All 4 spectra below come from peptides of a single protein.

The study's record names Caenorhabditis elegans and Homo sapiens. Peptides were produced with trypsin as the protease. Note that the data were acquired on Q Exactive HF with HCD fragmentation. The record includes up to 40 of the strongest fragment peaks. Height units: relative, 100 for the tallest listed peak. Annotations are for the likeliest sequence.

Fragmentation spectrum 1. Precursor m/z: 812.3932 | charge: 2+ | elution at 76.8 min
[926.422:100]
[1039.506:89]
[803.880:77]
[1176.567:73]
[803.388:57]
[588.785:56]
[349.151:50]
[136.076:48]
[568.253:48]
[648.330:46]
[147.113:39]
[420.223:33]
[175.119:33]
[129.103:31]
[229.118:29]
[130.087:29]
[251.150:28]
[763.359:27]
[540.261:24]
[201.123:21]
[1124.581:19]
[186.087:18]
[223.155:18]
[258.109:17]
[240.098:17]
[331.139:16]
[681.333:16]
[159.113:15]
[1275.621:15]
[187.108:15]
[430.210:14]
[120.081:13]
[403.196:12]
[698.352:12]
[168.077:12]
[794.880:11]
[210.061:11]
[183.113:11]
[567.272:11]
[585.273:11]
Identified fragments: 175.119 y1 +R | 420.223 y4 +SGT | 648.330 y6 +VE | 763.359 y7 +D | 926.422 y8 +Y | 1039.506 y9 +L | 1176.567 y10 +H | 588.785 y10++ | 186.087 b2 +QG | 349.151 b3 +Y | 585.273 b5 +VH | 403.196 y4-NH3 | 168.077 b2-H2O | 331.139 b3-H2O | 430.210 b4-H2O | 567.272 b5-H2O | 568.253 b5-NH3 | 681.333 b6-NH3 | 803.388 p-H2O++ | 803.880 p-NH3++ | 201.123 internal VE-CO | 223.155 internal HL-CO | 229.118 internal VE | 251.150 internal HL | 136.076 Y immonium
Best hit: QGYVHLYDVESGTR
Reliability: 99%

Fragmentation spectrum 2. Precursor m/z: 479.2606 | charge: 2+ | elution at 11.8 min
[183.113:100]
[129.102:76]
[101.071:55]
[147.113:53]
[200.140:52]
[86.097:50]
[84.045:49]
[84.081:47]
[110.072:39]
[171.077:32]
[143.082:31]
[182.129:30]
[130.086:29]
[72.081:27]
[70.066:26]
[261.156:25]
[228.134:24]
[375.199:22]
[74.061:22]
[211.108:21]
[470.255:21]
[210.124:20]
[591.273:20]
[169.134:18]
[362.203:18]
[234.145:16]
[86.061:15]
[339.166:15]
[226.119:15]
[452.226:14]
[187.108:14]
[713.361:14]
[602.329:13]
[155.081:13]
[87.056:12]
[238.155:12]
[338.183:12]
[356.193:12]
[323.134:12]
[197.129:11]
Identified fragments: 147.113 y1 +K | 261.156 y2 +N | 375.199 y3 +N | 602.329 y5 +NL | 228.134 b2 +QV | 356.193 b3 +Q | 129.102 y1-H2O | 130.086 y1-NH3 | 713.361 y6-NH3 | 210.124 b2-H2O | 211.108 b2-NH3 | 338.183 b3-H2O | 339.166 b3-NH3 | 452.226 b4-H2O | 101.071 a1 | 200.140 a2 | 470.255 p-H2O++ | 72.081 V immonium | 84.045 Q-NH3 immonium | 84.081 K-NH3 immonium | 86.097 L/I immonium | 87.056 N immonium
Best hit: QVQNLNNK
Reliability: 99%

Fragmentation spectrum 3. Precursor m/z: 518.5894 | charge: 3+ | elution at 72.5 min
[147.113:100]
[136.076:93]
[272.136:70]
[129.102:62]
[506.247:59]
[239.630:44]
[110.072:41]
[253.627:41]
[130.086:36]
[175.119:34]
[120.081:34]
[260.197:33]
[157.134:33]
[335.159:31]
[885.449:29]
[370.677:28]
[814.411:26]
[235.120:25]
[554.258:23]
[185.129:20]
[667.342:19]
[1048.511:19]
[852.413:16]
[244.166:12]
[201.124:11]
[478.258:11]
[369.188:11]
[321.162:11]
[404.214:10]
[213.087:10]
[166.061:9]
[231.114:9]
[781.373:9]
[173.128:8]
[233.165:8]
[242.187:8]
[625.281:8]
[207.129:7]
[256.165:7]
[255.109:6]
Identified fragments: 175.119 y1 +R | 554.258 y4 +SYE | 667.342 y5 +L | 814.411 y6 +F | 885.449 y7 +A | 1048.511 y8 +Y | 272.136 b2 +RD | 369.188 b3 +P | 506.247 b4 +H | 253.627 b4++ | 335.159 b5++ +Y | 370.677 b6++ +A | 255.109 b2-NH3 | 173.128 internal LS-CO | 201.124 internal LS | 213.087 internal DP | 235.120 internal PH | 110.072 H immonium | 120.081 F immonium | 136.076 Y immonium
Best hit: RDPHYAFLSYER
Reliability: 99%
Apparently also in the isolation window: ALAGVFSDEK (2+, m/z 518.77): 147.113 y1 | 185.129 b2 | 256.165 b3 | 625.281 y5 | 781.373 y7 | 852.413 y8

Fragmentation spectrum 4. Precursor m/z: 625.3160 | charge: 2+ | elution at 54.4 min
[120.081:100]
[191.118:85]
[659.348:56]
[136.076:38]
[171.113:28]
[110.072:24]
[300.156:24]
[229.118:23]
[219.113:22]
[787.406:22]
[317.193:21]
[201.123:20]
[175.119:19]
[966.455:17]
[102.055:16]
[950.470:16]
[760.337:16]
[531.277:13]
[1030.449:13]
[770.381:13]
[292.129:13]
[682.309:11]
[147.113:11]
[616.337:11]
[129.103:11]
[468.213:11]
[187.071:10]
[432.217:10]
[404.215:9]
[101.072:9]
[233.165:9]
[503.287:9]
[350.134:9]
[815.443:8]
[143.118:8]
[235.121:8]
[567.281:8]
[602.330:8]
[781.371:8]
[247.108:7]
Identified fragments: 175.119 y1 +R | 317.193 y3 +AA | 432.217 y4 +D | 602.330 y6 +AV | 659.348 y7 +G | 787.406 y8 +Q | 950.470 y9 +Y | 171.113 b2 +LG | 300.156 b3 +E | 770.381 y8-NH3 | 143.118 a2 | 350.134 internal GEY | 101.072 Q immonium | 102.055 E immonium | 136.076 Y immonium
Best hit: LGEYQGAVDAAR
Reliability: 99%
Apparently also in the isolation window: AFGGAYDVM[Oxidation]SSK (2+, m/z 624.78): 147.113 y1 | 219.113 b2 | 468.213 y4 | 567.281 y5 | 682.309 y6 | 1030.449 y10

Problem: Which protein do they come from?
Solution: Probable clathrin heavy chain 1 (chc-1, P34574, Caenorhabditis elegans).